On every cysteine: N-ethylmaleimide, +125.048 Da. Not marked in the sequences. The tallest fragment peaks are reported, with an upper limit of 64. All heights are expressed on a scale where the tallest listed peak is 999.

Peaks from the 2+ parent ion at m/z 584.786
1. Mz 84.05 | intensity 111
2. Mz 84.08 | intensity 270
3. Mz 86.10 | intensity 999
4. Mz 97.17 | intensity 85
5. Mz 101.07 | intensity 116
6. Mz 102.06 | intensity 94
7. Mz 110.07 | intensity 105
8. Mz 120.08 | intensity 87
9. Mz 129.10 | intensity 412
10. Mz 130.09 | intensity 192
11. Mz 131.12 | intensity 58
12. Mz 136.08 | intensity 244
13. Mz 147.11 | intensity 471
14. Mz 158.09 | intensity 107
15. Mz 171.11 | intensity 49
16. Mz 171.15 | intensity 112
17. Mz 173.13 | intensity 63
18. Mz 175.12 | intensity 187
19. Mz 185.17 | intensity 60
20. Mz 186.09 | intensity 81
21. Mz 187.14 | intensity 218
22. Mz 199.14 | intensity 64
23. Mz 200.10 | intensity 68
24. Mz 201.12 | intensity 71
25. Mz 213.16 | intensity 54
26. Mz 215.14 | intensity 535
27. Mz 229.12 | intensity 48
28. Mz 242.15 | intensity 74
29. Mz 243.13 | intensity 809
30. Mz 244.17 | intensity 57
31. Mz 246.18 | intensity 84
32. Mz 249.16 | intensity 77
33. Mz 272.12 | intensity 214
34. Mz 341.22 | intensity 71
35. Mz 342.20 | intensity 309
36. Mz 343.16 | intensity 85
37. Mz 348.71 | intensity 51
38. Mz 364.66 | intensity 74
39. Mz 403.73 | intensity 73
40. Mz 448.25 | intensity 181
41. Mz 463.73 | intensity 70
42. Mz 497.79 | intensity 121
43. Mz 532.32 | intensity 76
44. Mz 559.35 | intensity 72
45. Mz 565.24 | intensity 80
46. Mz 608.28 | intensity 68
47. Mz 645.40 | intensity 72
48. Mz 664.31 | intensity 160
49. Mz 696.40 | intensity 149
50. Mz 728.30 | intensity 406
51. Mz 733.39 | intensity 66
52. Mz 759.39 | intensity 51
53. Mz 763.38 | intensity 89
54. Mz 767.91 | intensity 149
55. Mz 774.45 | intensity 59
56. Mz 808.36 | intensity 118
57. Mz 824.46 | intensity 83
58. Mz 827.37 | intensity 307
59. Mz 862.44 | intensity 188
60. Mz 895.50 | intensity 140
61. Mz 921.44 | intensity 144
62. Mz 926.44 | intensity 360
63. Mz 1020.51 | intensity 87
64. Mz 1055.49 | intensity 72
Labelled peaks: 175.12 (y1), 565.24 (y4), 728.30 (y5), 364.66 (y5^2), 827.37 (y6), 926.44 (y7), 463.73 (y7^2), 1055.49 (y8), 243.13 (b2), 342.20 (b3), 158.09 (y1-NH3), 664.31 (y5-CH4SO), 763.38 (y6-CH4SO), 862.44 (y7-CH4SO), 215.14 (a2), 171.15 (internal VV-CO), 199.14 (internal VV), 201.12 (internal EV-CO), 229.12 (internal EV), 84.05 (immonium E-H2O), 86.10 (immonium L/I), 102.06 (immonium E), 136.08 (immonium Y)
Match: LEVVYM(+15.99)NER, probability 99%
PTMs: oxidation on M6
Elemental formula: C50H81N13O17S
Theoretical neutral mass: 1167.5594 Da
Share of listed intensity explained: 53%
Bonds covered: 6 of 8
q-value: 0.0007
From protein: Nuclear receptor binding SET domain protein (NSD, Q8MT36)
Position in protein: 1236-1244
Species: Drosophila melanogaster
Order taken from the database: M6-E8

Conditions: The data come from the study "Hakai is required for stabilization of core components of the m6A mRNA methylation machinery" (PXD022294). The origin of the sample is Drosophila melanogaster. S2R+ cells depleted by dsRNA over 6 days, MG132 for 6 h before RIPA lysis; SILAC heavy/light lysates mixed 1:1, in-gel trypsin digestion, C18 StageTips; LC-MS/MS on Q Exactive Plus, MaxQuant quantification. Recorded for this sample: strain: S2R+; material: cells; genotype: control knockdown (lacZ dsRNA). The protease here was trypsin. MS/MS on Q Exactive Plus, fragmentation by HCD.